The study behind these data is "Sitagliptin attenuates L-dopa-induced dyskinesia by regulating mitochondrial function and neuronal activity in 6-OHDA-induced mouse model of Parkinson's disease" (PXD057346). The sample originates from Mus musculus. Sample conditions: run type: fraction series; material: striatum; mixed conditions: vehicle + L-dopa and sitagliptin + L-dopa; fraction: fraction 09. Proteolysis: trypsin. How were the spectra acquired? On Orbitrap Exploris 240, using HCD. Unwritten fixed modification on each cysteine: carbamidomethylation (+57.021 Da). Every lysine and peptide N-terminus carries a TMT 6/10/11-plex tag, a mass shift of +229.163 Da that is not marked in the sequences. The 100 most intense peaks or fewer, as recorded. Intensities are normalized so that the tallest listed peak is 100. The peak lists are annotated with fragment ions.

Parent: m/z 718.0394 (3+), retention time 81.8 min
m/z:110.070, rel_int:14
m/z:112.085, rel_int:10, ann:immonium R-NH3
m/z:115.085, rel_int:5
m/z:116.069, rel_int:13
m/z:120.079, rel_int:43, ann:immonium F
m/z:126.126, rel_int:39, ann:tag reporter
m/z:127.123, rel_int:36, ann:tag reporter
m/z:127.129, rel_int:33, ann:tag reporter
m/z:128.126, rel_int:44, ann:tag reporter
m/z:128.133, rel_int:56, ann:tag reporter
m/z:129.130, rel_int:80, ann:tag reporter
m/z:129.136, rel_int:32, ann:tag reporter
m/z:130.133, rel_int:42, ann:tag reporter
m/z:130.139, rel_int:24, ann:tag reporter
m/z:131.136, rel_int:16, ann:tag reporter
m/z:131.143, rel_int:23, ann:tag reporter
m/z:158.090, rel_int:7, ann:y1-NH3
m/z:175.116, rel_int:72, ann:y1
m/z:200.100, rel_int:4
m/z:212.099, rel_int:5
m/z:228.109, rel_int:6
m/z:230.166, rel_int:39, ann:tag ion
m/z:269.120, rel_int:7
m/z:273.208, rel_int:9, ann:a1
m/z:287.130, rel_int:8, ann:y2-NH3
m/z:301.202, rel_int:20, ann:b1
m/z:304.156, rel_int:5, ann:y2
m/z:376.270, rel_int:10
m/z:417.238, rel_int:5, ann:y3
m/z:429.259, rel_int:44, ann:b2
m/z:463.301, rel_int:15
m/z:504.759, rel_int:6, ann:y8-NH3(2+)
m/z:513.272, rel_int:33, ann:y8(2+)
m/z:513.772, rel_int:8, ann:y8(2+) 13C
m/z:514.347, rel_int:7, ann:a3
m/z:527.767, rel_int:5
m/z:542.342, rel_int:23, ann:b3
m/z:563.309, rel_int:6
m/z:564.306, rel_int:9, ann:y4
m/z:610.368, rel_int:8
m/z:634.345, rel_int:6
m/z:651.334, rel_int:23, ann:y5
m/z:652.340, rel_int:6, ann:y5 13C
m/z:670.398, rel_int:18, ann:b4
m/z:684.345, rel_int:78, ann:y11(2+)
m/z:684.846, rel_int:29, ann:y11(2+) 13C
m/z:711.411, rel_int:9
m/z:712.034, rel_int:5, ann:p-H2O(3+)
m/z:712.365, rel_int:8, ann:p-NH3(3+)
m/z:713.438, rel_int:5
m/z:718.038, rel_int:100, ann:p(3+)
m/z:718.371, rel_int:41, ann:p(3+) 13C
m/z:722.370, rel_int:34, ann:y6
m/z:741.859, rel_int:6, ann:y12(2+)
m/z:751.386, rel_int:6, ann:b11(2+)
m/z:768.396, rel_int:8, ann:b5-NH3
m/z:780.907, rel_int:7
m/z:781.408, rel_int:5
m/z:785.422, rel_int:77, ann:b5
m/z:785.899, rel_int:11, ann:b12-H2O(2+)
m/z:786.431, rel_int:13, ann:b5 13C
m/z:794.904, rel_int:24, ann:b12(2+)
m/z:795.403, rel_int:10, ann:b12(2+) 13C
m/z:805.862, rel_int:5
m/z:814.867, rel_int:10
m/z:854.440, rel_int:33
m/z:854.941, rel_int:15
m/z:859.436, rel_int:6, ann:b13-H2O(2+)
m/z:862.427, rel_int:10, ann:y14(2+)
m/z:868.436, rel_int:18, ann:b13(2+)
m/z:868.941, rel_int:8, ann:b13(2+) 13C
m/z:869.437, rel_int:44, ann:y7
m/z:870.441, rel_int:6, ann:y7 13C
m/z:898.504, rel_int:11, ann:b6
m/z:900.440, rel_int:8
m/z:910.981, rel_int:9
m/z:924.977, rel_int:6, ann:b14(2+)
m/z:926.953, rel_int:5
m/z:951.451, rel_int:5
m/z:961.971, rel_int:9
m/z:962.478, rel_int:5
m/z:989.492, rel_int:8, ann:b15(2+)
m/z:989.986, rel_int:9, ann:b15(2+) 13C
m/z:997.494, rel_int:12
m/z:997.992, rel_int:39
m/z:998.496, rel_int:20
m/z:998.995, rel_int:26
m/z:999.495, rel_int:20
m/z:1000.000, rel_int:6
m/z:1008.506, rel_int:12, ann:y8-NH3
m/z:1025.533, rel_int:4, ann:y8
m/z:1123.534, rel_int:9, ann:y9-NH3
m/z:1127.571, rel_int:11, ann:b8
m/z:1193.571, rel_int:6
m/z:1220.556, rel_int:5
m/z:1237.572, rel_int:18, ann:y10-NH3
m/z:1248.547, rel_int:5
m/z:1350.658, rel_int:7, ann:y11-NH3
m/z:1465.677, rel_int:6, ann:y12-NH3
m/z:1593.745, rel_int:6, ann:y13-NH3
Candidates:
1. AQLQDLNDRFASFIER (confidence 0.99)
Monoisotopic mass: 2151.1276 Da
Bonds covered: 14 of 15
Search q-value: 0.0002
Protein: Neurofilament light polypeptide (Nefl, P08551)
Residues: 92-107
Protein's organism: Mus musculus
Neutral mass: 2151.096 Da
Order not shown by the fragments: N7-D8